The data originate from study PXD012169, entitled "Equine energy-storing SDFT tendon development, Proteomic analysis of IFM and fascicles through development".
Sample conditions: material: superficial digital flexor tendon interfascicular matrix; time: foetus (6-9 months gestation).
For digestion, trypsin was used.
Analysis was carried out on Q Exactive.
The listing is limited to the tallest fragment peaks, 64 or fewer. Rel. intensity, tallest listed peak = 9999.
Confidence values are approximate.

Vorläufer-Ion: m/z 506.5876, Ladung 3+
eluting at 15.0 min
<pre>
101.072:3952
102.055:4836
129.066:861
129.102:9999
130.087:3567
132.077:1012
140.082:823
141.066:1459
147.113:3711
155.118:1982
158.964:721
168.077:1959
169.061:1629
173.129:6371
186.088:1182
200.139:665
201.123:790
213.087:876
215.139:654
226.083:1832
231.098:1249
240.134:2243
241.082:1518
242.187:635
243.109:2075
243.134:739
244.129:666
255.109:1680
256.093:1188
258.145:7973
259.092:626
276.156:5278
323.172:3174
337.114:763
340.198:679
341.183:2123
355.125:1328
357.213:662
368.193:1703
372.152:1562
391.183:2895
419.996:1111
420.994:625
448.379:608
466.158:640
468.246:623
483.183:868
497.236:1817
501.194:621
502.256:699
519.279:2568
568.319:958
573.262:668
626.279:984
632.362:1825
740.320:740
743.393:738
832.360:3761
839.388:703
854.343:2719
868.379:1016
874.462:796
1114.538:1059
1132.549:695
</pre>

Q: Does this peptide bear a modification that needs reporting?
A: No.

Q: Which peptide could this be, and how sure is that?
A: QGSIEENQIKDEK [0.99]

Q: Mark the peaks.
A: 101.07 -> a1, 102.06 -> imm E, 129.10 -> y1-H2O, 130.09 -> y1-NH3, 147.11 -> y1, 168.08 -> b2-H2O, 169.06 -> b2-NH3, 173.13 -> SI-CO internal, 186.09 -> b2, 201.12 -> SI internal, 215.14 -> IE-CO internal, 231.10 -> EE-CO internal, 241.08 -> EE-H2O internal, 242.19 -> IK internal, 243.11 -> NQ internal, 243.13 -> IE internal, 244.13 -> KD internal, 255.11 -> b3-H2O, 256.09 -> b3-NH3, 258.15 -> y2-H2O, 259.09 -> EE internal, 276.16 -> y2, 357.21 -> IKD internal, 368.19 -> b4-H2O, 372.15 -> ENQ internal, 391.18 -> y3, 497.24 -> b5-H2O, 501.19 -> EENQ internal, 502.26 -> y8²⁺, 519.28 -> y4, 626.28 -> b6-H2O, 632.36 -> y5, 740.32 -> b7-H2O, 743.39 -> y6-NH3, 868.38 -> b8-H2O, 874.46 -> y7, 1114.54 -> y9-H2O, 1132.55 -> y9